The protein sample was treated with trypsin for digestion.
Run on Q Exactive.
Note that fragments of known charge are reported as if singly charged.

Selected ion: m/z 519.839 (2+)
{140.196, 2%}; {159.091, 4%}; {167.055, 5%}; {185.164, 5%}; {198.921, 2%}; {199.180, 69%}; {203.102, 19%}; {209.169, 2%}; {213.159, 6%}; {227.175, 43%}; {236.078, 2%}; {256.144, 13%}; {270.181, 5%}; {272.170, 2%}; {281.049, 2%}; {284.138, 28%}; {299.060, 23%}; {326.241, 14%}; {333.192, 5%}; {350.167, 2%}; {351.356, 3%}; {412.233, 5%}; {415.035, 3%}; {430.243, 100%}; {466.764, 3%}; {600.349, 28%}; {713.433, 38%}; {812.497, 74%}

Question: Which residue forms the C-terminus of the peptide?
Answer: K (lysine).

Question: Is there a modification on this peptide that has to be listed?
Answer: No.

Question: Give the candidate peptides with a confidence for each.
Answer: LIVLGLPWK [0.99]

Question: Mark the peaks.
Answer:
430.243,y3
812.497,y7
199.180,a2
227.175,b2
713.433,y6
600.349,y5
284.138,int. PW
326.241,b3
256.144,int. PW-CO
213.159,int. IV
270.181,int. VLG
412.233,y3-H2O
333.192,y2
185.164,int. IV-CO
159.091,imm W
272.170,y4 2+

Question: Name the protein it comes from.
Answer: TAR DNA-binding protein 43 (TARDBP, Q13148), residues 106 to 114.

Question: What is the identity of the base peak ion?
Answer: The signal at m/z 430.243 corresponds to y3, namely the last 3 residues (PWK), charge 1+.

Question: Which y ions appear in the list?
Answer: y2, y3, y4, y5, y6 and y7.